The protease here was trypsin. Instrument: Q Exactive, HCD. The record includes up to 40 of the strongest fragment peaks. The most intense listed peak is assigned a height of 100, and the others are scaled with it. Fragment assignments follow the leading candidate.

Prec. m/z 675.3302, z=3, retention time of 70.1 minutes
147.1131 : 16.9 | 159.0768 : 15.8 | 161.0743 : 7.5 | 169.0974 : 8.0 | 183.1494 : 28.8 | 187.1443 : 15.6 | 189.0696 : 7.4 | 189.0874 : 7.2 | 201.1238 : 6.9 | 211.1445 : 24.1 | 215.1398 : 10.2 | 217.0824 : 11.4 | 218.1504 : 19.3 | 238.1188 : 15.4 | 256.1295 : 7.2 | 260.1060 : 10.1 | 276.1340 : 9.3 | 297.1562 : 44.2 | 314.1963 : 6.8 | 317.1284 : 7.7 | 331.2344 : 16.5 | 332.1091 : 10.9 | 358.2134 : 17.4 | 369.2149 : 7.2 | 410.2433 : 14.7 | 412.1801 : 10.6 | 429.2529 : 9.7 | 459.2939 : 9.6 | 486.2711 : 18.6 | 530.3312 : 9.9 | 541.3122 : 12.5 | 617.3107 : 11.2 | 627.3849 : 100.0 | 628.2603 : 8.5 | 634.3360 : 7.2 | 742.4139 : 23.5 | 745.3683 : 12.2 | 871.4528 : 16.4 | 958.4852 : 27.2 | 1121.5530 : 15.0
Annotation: y1 = 147.11, b2 = 159.08, internal GM-28 = 161.07, internal PA = 169.10, internal PL-28 = 183.15, internal GM = 189.07, internal SE-28 = 189.09, y2-17 = 201.12, internal PL = 211.14, internal SE = 217.08, y2 = 218.15, b3-18 = 238.12, b3 = 256.13, internal MQ = 260.11, internal FAG = 276.13, internal PAQ = 297.16, y6(2+) = 314.20, internal GMQ = 317.13, y3 = 331.23, internal SED = 332.11, internal PLF = 358.21, b4 = 369.21, internal PAQI = 410.24, internal PLFA = 429.25, y4 = 459.29, internal PLFAG = 486.27, y5 = 530.33, internal PLFAGM = 617.31, y6 = 627.38, y7 = 742.41, y8 = 871.45, y9 = 958.49, y10 = 1121.55
Candidates:
1. ASPLFAGMQYSEDPAQIAK [99%]
Mods: none; Chemical formula: C90H138N22O29S; Calculated monoisotopic mass: 2022.9721 Da; Share of listed intensity explained: 88%; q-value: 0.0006; Specificity: one end was not made by the enzyme; Residues the ladder does not order: A1-S2, F5-Q9